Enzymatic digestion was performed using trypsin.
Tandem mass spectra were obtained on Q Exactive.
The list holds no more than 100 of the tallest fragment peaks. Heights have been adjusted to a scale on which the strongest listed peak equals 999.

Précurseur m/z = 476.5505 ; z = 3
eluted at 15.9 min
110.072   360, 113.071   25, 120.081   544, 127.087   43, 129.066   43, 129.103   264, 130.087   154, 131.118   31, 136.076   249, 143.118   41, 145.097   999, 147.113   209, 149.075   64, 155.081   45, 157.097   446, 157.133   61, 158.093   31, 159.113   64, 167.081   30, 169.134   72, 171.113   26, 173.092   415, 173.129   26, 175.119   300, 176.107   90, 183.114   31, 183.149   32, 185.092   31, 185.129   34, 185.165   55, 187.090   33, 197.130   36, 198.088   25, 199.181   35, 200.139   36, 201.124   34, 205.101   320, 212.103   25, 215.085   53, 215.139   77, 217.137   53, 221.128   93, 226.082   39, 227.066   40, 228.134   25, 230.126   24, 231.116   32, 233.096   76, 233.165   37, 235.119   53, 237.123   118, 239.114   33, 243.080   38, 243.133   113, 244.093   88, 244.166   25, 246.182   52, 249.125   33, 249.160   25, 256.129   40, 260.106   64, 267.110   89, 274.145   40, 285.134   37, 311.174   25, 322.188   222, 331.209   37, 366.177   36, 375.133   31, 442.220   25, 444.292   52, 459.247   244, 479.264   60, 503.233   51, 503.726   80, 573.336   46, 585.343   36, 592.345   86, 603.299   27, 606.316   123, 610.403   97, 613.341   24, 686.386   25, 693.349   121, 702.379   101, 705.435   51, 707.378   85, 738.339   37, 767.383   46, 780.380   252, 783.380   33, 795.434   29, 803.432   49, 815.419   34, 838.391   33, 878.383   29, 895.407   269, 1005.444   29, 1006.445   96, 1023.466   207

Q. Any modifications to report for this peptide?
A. No, there is none to report.

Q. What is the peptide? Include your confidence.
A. TATMQDSSFHFR 99%

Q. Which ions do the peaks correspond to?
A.
| m/z | ion |
|---|---|
| 110.072 | immonium H |
| 120.081 | immonium F |
| 145.097 | a2 |
| 155.081 | b2-H2O |
| 158.093 | y1-NH3 |
| 173.092 | b2 |
| 175.119 | y1 |
| 205.101 | internal TM-CO |
| 215.085 | internal TM-H2O |
| 230.126 | y3^2 |
| 233.096 | internal TM |
| 244.093 | internal QD |
| 256.129 | b3-H2O |
| 260.106 | internal MQ |
| 285.134 | internal FH |
| 322.188 | y2 |
| 375.133 | internal MQD |
| 442.220 | y3-NH3 |
| 459.247 | y3 |
| 503.233 | y8-H2O^2 |
| 503.726 | y8-NH3^2 |
| 606.316 | y4 |
| 693.349 | y5 |
| 780.380 | y6 |
| 878.383 | y7-NH3 |
| 895.407 | y7 |
| 1006.445 | y8-NH3 |
| 1023.466 | y8 |